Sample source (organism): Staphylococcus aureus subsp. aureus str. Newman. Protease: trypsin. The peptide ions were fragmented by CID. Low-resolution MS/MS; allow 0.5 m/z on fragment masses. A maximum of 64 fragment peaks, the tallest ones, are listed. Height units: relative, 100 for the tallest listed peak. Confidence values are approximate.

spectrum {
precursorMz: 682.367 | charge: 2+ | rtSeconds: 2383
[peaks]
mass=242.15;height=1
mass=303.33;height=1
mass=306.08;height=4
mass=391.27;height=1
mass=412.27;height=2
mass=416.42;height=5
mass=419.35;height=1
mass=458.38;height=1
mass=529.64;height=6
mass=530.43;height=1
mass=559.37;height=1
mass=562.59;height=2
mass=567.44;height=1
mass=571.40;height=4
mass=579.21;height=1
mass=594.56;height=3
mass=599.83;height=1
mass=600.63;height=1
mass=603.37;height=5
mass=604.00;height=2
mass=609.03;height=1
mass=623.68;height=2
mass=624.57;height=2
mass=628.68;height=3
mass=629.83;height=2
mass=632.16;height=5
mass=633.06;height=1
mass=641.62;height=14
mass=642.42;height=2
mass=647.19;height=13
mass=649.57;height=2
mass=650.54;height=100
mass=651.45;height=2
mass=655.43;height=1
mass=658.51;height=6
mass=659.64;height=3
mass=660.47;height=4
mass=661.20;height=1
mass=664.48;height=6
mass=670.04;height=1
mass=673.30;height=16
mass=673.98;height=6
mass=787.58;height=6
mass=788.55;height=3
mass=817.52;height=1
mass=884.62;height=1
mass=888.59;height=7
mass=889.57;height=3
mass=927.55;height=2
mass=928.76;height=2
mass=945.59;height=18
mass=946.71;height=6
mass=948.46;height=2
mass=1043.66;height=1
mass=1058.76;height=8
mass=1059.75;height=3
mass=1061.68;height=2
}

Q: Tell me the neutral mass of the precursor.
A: 1362.719 Da = 2 × (m/z − 1.00728).

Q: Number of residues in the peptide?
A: 12 amino acid residues.

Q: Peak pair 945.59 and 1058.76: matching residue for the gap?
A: The gap is 113.17, which matches leucine or isoleucine (L/I), residue mass 113.08.

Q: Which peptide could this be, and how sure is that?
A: TGM(ox)LGTEEIIKR (99%)

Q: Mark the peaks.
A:
ion	m/z
y2	303.33
y3	416.42
y5	658.51
y6	787.58
y7	888.59
y8	945.59
y9	1058.76
y10++	603.37
y11++	632.16
b3	306.08
b9	948.46
b10	1061.68
y5-NH3	641.62
y8-H2O	927.55
prec-H2O++	673.30
y5-NH3 M+1	642.42
y6 M+1	788.55
y7 M+1	889.57
y8 M+1	946.71
y9 M+1	1059.75

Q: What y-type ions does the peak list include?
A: y2, y3, y5, y6, y7, y8, y9, y10 and y11.

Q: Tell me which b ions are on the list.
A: b3, b9 and b10.